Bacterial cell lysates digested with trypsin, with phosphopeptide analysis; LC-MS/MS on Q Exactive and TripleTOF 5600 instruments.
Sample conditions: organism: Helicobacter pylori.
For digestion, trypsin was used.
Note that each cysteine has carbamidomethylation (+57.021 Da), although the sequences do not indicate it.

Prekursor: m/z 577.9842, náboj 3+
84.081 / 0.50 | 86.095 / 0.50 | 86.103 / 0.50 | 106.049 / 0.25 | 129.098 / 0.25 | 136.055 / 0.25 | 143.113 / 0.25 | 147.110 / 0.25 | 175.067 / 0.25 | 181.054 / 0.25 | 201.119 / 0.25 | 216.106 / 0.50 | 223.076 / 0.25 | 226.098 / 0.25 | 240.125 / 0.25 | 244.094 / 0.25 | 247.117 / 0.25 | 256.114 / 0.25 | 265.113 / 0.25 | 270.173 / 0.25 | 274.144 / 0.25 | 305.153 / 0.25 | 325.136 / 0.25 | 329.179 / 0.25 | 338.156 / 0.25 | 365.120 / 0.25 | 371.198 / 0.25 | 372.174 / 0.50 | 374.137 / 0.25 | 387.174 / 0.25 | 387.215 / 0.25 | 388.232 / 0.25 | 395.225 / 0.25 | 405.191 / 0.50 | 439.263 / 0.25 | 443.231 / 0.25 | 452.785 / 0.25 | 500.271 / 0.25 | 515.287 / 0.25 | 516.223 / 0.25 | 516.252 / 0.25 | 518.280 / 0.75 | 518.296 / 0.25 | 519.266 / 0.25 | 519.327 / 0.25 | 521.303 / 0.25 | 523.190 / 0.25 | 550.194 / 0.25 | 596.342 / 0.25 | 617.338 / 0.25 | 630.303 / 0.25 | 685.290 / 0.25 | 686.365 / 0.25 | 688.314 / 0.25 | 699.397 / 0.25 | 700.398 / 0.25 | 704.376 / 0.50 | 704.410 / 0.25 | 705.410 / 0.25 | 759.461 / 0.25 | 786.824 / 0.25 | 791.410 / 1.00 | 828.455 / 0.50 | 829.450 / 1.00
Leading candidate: SQLKLEEISSVIEEK
Match confidence: almost certain, 98%
Mods: none | Molecular formula: C75H130N18O28 | Calculated mass: 1730.9302 Da | Mass error: +0.3 ppm | Bond coverage: 9 of 14 | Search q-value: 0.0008 | From protein: ATP synthase subunit alpha (atpA, P55987) | Location: 2-16 | Species: Helicobacter pylori | Observed mass: 1730.931 Da
Identified fragments: y1 (147.110); y3 (405.191); y4 (518.280); y5 (617.338); y6 (704.376); y7 (791.410); b3 (329.179); b6 (699.397); b7 (828.455); y4-H2O (500.271); y6-H2O (686.365); b4-H2O (439.263); internal LEE (372.174); imm K-NH3 (84.081); imm L/I (86.095)